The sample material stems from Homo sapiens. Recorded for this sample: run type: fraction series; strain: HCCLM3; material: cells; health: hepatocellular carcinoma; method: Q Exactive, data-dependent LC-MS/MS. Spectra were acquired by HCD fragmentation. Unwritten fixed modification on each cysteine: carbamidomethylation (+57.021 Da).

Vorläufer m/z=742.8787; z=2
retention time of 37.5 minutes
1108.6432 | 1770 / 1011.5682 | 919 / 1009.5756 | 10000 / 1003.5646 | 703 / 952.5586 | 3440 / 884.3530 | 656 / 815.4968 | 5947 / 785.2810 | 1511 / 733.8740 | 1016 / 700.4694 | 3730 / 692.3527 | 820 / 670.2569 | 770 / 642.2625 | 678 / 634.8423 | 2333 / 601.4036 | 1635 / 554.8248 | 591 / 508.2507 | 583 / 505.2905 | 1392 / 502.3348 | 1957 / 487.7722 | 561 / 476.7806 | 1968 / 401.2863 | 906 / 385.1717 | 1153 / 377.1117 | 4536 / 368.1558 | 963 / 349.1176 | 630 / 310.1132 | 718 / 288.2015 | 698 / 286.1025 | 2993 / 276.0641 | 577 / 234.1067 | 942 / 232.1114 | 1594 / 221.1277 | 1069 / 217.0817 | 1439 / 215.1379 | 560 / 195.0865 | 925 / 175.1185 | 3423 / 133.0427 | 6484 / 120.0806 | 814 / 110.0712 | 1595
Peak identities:
m/z 1009.5756: y9
m/z 133.0427: immonium C(cam)
m/z 815.4968: y7
m/z 377.1117: b3
m/z 700.4694: y6
m/z 952.5586: y8
m/z 175.1185: y1
m/z 634.8423: y11++
m/z 476.7806: y8++
m/z 502.3348: y4
m/z 1108.6432: y10
m/z 601.4036: y5
m/z 110.0712: immonium H
m/z 785.2810: b7
m/z 217.0817: b2
m/z 505.2905: y9++
m/z 733.8740: precursor-H2O++
m/z 195.0865: internal GH
m/z 401.2863: y3
m/z 692.3527: y12++
m/z 670.2569: b6
m/z 310.1132: internal GHD
m/z 288.2015: y2
m/z 642.2625: a6
m/z 884.3530: b8
m/z 349.1176: a3
m/z 554.8248: y10++
m/z 276.0641: internal DC
m/z 215.1379: internal TL
Peptide: TDCVGHDVVTLLR
Estimated confidence: 99%
Cleavages seen: 12 of 12
Protein: Hexokinase-1 (HK1, P19367)
Taxon: Homo sapiens
Observed mass: 1483.743 Da